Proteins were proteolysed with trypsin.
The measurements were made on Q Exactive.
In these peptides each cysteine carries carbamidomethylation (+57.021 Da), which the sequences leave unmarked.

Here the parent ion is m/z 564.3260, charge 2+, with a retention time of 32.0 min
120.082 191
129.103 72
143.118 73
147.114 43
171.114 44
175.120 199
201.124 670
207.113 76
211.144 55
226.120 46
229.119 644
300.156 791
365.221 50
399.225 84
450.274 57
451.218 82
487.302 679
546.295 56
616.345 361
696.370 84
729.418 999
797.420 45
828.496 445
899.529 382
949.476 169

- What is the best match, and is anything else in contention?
  DLAVIEPSKR, 99%

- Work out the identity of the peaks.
    729.418 y6
  300.156 b3
  487.302 y4
  201.124 a2
  229.119 b2
  828.496 y7
  899.529 y8
  616.345 y5
  175.120 y1
  399.225 b4
  143.118 int(AV-28)
  450.274 y8^2
  365.221 y6^2
  171.114 int(AV)

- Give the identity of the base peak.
  The identity of the m/z 729.418 peak is y6: the last 6 residues (IEPSKR), charge 1+.

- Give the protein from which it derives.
  CcmF, cytochrome c-type biogenesis protein CcmF (ccmF, Q57ED1), residues 566 to 575.

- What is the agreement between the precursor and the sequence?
  Computed m/z 564.3246, giving +2.5 ppm error.

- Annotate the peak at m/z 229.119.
  The ion b2 accounts for m/z 229.119: the first 2 residues (DL), charge 1+.